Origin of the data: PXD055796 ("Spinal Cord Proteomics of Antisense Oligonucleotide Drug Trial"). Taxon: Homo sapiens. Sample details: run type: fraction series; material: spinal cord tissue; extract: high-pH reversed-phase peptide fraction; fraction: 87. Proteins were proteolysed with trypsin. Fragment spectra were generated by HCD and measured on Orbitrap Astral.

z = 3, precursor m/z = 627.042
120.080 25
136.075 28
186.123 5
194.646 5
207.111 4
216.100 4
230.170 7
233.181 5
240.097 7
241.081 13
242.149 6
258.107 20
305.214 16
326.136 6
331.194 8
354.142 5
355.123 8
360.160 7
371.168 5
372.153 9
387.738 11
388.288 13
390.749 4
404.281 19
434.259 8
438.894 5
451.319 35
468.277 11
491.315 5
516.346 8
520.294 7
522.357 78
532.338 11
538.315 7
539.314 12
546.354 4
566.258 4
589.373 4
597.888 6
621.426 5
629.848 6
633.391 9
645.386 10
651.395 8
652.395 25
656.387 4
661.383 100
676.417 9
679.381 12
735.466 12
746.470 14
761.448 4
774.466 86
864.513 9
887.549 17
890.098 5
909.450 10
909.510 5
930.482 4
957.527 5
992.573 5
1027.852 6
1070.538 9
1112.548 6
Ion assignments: {"451.319": "y1", "522.357": "y2", "621.426": "y3", "735.466": "y4", "864.513": "y5", "992.573": "y6", "404.281": "b1", "532.338": "b2", "661.383": "b3", "774.466": "b4", "887.549": "b5", "633.391": "a3", "746.470": "a4", "240.097": "QE-18 internal", "242.149": "IQ internal", "258.107": "QE internal", "354.142": "QEN-18 internal", "372.153": "QEN internal", "305.214": "tag ion"}
Rank 1: (tmtpro)-VQELIQENVAK(tmtpro)
Certainty: almost certain
Competing matches: n/a
Modified residues: a TMTpro tag on the N-terminus and a TMTpro tag on K11; Molecular formula: C71[13C]14H145N17[15N]4O25; Share of listed intensity explained: 56%; Organism: Homo sapiens; Order not shown by the fragments: none